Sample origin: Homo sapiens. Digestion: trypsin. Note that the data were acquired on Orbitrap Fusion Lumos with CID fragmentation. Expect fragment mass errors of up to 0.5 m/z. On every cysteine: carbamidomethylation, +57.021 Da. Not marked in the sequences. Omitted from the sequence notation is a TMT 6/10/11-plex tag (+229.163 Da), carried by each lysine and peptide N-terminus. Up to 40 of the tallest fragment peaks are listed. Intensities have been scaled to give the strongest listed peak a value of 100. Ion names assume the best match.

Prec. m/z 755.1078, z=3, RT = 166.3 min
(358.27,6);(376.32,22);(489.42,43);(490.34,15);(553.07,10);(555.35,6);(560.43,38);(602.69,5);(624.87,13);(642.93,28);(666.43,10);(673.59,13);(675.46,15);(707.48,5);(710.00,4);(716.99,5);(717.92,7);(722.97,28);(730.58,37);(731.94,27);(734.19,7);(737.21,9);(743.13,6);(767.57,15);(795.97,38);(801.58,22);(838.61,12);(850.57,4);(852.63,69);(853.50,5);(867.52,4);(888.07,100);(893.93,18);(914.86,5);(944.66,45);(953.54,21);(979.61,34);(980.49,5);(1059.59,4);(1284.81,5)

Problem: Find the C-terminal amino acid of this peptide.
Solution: K (lysine).

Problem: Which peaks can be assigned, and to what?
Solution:
- 358.27: y1-H2O
- 376.32: y1
- 489.42: y2
- 560.43: y3
- 624.87: b9 2+
- 642.93: y11 2+
- 666.43: b10-H2O 2+
- 673.59: y4
- 675.46: b10 2+
- 707.48: y12 2+
- 722.97: b11-H2O 2+
- 730.58: y5
- 731.94: b11 2+
- 767.57: b12 2+
- 795.97: b13 2+
- 801.58: y6
- 850.57: b5
- 852.63: b14 2+
- 888.07: b15 2+
- 914.86: y7
- 944.66: b16 2+
- 979.61: b6
- 980.49: b6 iso1
- 1059.59: b7-NH3
- 1284.81: y11

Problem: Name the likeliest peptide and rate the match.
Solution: LEHQLEPGDTLAGLALK
Estimated confidence: 99%

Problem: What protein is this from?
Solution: LysM and putative peptidoglycan-binding domain-containing protein 1 (LYSMD1, Q96S90), residues 40 to 56.

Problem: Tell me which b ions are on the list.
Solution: b5, b6, b9, b10, b11, b12, b13, b14, b15 and b16.